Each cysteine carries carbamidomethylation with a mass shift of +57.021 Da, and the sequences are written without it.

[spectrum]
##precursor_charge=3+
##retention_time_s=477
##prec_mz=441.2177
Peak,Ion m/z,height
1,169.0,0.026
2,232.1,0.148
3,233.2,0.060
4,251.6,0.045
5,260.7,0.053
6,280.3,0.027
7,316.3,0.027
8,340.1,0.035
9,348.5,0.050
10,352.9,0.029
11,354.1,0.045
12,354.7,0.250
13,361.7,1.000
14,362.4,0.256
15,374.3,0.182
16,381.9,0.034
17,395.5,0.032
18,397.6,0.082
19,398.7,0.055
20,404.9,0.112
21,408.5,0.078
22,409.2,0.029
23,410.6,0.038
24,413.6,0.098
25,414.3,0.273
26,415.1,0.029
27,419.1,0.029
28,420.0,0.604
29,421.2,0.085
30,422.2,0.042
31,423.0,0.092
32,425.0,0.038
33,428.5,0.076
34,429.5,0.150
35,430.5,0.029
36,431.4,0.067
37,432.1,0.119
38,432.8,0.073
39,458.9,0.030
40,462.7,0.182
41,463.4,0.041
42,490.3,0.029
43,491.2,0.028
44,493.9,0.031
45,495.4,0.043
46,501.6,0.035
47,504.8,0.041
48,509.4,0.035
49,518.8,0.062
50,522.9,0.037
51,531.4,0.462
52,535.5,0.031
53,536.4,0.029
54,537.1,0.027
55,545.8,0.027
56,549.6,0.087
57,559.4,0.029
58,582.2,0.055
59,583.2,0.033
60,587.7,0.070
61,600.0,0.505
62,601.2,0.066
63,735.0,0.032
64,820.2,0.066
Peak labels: y3 +AQR 374.3, y6++ +YGK 361.7, y8++ +SD 462.7, y9++ +H 531.4, y9+++ 354.7, b5 600.0, b7 +YG 820.2
ID: M(ox)LHSDYGKAQR 0.99
Mods: oxidation on M1
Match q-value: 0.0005
Taxon: Trichococcus patagoniensis
Precursor neutral mass: 1320.631 Da
Residues the ladder does not order: M1-L2, S4-D5, Y6-G7, A9-R11

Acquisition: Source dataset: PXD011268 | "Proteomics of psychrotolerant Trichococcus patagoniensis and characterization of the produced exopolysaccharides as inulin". Biological source: Trichococcus patagoniensis. Sample details: strain: DSM 18806T; material: cells; treatment: growth at 0 °C; extract: French press lysate, in-gel tryptic digest; fraction: gel slice c. The peptides come from proteins digested with trypsin. Note that the data were acquired on LTQ Orbitrap with CID fragmentation. Fragment tolerance: 0.5 m/z.